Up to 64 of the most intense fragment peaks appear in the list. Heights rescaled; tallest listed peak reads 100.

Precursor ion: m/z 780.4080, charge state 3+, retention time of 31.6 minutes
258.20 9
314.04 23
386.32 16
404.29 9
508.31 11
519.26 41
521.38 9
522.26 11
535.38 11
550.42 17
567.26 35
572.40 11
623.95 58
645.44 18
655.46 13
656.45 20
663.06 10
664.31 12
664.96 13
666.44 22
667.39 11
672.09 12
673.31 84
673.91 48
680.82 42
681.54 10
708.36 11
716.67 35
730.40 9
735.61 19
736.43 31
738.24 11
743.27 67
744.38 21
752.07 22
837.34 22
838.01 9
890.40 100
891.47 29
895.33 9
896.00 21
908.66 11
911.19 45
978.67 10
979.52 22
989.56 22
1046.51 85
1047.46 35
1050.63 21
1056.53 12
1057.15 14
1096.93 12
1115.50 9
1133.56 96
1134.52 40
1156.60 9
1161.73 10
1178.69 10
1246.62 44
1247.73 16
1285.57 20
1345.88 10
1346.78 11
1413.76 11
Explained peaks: 519.26 -> y5, 666.44 -> y6, 908.66 -> y8, 979.52 -> y9, 1050.63 -> y10, 1178.69 -> y11, 1056.53 -> y22^2, 550.42 -> b6, 1161.73 -> b13, 645.44 -> b14^2, 680.82 -> b15^2, 716.67 -> b16^2, 837.34 -> b18^2, 911.19 -> b19^2, 404.29 -> b4-H2O, 572.40 -> b13-H2O^2, 672.09 -> b15-H2O^2, 1413.76 -> b16-H2O, 667.39 -> y6 iso1
Best hit: ARPPGAPGGPTTTQAAELFSGEVK
Confidence in the match: 90%
Matched intensity: 24% | Backbone bonds with an ion: 8 of 23 | Neutral mass: 2338.202 Da | Cleavage: one end was not made by the enzyme | Stretches of unproven order: A1-R2, P3-A6, P7-T13, E17-L18, S20-K24

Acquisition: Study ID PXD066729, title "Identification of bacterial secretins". Sample conditions: organism: Myxococcus xanthus; strain: DK1622; material: cell envelope. Digestion of the proteins employed trypsin. The spectra come from LTQ Orbitrap Elite, and fragmentation was by CID. The fragment scans are low resolution (about ±0.5 m/z).